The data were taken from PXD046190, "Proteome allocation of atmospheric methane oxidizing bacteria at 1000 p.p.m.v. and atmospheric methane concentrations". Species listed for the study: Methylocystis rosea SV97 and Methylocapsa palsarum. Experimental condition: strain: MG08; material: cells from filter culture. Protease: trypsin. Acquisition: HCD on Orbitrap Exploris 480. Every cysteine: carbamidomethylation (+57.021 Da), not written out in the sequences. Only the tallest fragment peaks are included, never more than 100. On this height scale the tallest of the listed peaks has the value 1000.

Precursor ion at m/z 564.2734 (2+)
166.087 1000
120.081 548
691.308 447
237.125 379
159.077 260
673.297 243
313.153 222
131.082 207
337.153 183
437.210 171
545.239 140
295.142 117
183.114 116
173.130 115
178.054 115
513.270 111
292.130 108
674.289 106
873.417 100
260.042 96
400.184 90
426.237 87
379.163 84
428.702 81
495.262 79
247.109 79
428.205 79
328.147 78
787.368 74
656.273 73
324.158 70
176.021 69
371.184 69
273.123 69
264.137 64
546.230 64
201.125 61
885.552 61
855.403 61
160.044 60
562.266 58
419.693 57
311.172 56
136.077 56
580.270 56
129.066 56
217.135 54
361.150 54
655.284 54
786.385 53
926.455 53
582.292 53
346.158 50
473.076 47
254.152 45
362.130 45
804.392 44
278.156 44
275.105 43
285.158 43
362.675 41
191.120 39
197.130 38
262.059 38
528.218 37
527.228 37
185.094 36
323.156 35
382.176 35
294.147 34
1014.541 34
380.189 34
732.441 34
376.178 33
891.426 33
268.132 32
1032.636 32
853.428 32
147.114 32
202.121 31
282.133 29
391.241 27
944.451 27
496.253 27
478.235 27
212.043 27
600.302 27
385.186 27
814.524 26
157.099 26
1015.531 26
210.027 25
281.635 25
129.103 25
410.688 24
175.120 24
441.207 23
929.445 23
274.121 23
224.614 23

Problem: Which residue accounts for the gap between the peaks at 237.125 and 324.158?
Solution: The gap equals 87.033 and corresponds to serine (S), which has a residue mass of 87.032.

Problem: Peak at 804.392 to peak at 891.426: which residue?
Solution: The gap is 87.034, which matches serine (S), residue mass 87.032.

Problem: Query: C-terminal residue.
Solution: The residue is phenylalanine (F).

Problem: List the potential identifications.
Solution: QYSPSQISAF, probability 0.99

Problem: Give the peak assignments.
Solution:
- 166.087: y1
- 237.125: y2
- 324.158: y3
- 292.130: b2
- 379.163: b3
- 691.308: b6
- 804.392: b7
- 891.426: b8
- 274.121: b2-H2O
- 275.105: b2-NH3
- 361.150: b3-H2O
- 545.239: b5-H2O
- 673.297: b6-H2O
- 786.385: b7-H2O
- 787.368: b7-NH3
- 873.417: b8-H2O
- 944.451: b9-H2O
- 264.137: a2
- 131.082: internal SA-CO
- 157.099: internal SP-CO
- 159.077: internal SA
- 173.130: internal IS-CO
- 183.114: internal IS-H2O
- 185.094: internal SP
- 201.125: internal IS
- 295.142: internal PSQ-H2O
- 313.153: internal PSQ
- 400.184: internal SPSQ
- 426.237: internal PSQI
- 513.270: internal PSQIS
- 120.081: immonium F
- 136.077: immonium Y

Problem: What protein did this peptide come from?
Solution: Chaperone protein DnaK (dnaK, A0ABX6EHL0, Methylocystis rosea), residues 109 to 118; it is shared, with other genes numbering 1.

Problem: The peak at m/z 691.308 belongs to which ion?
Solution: m/z 691.308 is due to b6, that is, the first 6 residues (QYSPSQ), charge 1+.

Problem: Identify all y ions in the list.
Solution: y1, y2 and y3.